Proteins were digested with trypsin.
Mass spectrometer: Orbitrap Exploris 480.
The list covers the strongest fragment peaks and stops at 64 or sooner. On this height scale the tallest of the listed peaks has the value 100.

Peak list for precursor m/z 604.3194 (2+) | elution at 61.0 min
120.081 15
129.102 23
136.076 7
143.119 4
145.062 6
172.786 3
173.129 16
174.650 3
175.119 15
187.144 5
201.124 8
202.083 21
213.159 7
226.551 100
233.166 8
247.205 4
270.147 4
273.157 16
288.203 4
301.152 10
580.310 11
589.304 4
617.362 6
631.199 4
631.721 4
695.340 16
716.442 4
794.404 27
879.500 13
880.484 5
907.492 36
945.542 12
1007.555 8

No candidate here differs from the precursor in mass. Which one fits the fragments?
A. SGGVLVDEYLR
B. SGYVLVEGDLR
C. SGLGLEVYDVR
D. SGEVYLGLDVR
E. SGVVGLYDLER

SGGVLVDEYLR, labeled A.

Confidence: 99%
Fragment assignments: 136.076 imm Y, 145.062 b2, 175.119 y1, 202.083 b3, 273.157 a4, 288.203 y2, 301.152 b4, 580.310 y4, 695.340 y5, 794.404 y6, 907.492 y7